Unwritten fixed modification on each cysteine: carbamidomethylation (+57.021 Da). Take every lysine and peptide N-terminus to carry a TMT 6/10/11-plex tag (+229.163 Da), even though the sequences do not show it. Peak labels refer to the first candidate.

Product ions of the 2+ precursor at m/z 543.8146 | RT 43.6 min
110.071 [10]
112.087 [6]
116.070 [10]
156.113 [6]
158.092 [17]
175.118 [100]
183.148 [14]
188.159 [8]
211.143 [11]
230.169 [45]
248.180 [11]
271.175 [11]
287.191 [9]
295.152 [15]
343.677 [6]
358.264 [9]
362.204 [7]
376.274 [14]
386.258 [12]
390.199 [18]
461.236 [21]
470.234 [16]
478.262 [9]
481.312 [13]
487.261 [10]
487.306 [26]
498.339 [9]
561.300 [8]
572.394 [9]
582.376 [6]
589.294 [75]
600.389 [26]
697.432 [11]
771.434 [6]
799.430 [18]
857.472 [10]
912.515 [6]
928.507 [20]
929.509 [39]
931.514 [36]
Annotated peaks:
ion	m/z
y1 +R	175.12
y4 +PLI	498.34
y6 +AQ	697.43
b1 +C	390.20
b2 +A	461.24
b3 +Q	589.29
b5 +PL	799.43
b6 +I	912.52
y1-17	158.09
y2-17	271.18
y4-17	481.31
a1	362.20
a3	561.30
a5	771.43
int. PL-28	183.15
int. PL	211.14
R-17 immonium	112.09
tag ion	230.17
Match: CAQPLIR, 0.99
Mods: only the fixed ones
Error: -6.6 ppm
Share of listed intensity explained: 56%
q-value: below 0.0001
Protein match: Transformation/transcription domain-associated protein (Trrap, Q80YV3)
Residues: 1148-1154
Species: Mus musculus
Residues the ladder does not order: P4-L5

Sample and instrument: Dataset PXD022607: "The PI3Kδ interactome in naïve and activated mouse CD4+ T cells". This sample is of Mus musculus origin. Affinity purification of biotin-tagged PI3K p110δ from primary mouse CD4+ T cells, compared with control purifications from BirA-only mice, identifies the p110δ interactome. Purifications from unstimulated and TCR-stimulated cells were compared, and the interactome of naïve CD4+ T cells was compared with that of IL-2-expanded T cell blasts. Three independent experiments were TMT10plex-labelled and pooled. Conditions of this sample: material: CD4+ T cell blasts; extract: streptavidin affinity purification; mixed: p110δ-AviTag vs control pull-down, unstimulated vs TCR-stimulated. The enzyme used for digestion was trypsin. For these measurements the instrument was Q Exactive Plus and fragmentation was done by HCD.